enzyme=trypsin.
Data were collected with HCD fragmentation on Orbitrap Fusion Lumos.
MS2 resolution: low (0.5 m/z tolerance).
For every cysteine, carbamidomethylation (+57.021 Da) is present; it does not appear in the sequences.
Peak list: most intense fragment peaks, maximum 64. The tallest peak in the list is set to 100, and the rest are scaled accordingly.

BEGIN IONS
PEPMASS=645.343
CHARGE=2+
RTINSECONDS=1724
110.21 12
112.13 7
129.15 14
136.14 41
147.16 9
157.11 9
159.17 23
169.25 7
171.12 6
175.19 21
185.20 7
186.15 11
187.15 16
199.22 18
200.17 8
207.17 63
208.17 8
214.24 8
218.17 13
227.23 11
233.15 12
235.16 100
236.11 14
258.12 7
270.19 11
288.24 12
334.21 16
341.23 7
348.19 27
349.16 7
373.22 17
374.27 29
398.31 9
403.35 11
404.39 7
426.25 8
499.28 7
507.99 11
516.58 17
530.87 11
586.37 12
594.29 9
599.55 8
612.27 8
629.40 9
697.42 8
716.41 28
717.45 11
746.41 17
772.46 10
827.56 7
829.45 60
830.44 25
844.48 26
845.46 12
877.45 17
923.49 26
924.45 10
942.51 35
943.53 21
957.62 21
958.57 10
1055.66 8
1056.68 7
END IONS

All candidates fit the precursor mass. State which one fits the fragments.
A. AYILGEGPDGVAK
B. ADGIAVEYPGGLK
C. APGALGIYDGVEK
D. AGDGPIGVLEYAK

A, namely AYILGEGPDGVAK. Matched b and y ions stand at 10 for A, 3 for B, 2 for C and 4 for D.

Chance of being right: 99%
Labelled peaks: 129.15 y(1)-H2O, 136.14 imm Y, 147.16 y(1), 207.17 a(2), 218.17 y(2), 235.16 b(2), 348.19 b(3), 374.27 y(4), 586.37 y(6), 629.40 b(6)-H2O, 772.46 y(8), 829.45 y(9), 830.44 y(9) isotope, 942.51 y(10), 943.53 y(10) isotope, 1055.66 y(11)